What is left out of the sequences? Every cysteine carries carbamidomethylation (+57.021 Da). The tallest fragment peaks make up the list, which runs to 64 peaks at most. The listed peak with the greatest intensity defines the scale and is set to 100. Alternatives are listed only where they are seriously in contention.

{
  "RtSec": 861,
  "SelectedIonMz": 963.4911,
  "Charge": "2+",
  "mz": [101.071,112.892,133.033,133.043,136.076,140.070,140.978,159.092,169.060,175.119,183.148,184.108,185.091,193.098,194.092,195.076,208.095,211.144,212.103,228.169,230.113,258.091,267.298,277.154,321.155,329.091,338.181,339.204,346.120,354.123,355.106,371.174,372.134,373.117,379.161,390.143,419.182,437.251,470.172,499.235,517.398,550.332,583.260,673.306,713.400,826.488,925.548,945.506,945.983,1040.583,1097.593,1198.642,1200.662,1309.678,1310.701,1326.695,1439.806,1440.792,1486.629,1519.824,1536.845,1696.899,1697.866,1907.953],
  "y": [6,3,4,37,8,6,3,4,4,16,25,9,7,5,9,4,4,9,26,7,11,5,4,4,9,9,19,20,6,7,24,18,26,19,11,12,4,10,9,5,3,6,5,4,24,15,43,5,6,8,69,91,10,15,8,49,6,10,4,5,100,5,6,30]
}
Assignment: QTCPLQTGDVIYLVYR
Confidence: 99%
Alternatives: none close
Formula: C86H136N22O26S
Mass error: -2.1 ppm
Backbone bonds with an ion: 14 of 15
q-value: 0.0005
Measured neutral mass: 1924.968 Da
Peak annotations:
m/z 175.119: y1 +R
m/z 338.181: y2 +Y
m/z 437.251: y3 +V
m/z 550.332: y4 +L
m/z 713.400: y5 +Y
m/z 826.488: y6 +I
m/z 925.548: y7 +V
m/z 1040.583: y8 +D
m/z 1097.593: y9 +G
m/z 1198.642: y10 +T
m/z 1326.695: y11 +Q
m/z 1439.806: y12 +L
m/z 1536.845: y13 +P
m/z 1696.899: y14 +C
m/z 230.113: b2 +QT
m/z 390.143: b3 +C
m/z 321.155: y2-NH3
m/z 1309.678: y11-NH3
m/z 1519.824: y13-NH3
m/z 212.103: b2-H2O
m/z 372.134: b3-H2O
m/z 373.117: b3-NH3
m/z 470.172: b4-NH3
m/z 583.260: b5-NH3
m/z 101.071: a1
m/z 183.148: internal-PL-CO
m/z 211.144: internal-PL
m/z 258.091: internal-CP
m/z 277.154: internal-IY
m/z 339.204: internal-PLQ
m/z 371.174: internal-CPL
m/z 499.235: internal-CPLQ
m/z 133.043: imm C(cam)
m/z 136.076: imm Y

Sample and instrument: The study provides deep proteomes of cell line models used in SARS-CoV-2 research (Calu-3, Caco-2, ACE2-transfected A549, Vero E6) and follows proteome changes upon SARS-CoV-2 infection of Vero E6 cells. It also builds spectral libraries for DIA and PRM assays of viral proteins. Proteolytic enzyme: trypsin. The mass spectrometer used for acquisition was Orbitrap Fusion Lumos.